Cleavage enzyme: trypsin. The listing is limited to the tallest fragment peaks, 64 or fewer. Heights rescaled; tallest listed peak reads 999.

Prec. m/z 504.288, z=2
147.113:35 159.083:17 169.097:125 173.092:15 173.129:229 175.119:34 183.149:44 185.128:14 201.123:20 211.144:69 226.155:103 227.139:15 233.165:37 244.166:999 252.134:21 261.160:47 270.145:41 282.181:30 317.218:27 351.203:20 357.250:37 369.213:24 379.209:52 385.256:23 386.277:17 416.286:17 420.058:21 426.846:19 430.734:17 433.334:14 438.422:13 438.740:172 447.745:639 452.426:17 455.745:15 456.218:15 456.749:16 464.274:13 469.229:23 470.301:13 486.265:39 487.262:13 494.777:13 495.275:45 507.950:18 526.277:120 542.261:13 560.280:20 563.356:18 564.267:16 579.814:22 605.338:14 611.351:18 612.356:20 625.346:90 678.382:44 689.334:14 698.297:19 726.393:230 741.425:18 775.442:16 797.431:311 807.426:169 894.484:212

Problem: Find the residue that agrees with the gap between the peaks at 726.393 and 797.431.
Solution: Measured gap 71.038 versus residue mass 71.037: a match to alanine (A).

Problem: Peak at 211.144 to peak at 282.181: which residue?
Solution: The separation is 71.037, consistent with alanine (A) at residue mass 71.037.

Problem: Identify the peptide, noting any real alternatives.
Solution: IPATVFGFR (0.99)

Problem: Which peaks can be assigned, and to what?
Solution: 447.745 (y8++); 797.431 (y7+); 726.393 (y6+); 173.129 (int. TV-CO); 894.484 (y8+); 438.740 (y8-H2O++); 169.097 (int. PA); 526.277 (y4+); 625.346 (y5+); 211.144 (b2+); 379.209 (y3+); 183.149 (a2+); 270.145 (int. PAT); 175.119 (y1+); 282.181 (b3+); 369.213 (int. PATV); 252.134 (int. PAT-H2O); 201.123 (int. TV); 611.351 (b6-H2O+); 173.092 (int. AT)

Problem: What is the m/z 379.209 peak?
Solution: m/z 379.209: y3+, the last 3 residues (GFR), charge 1+.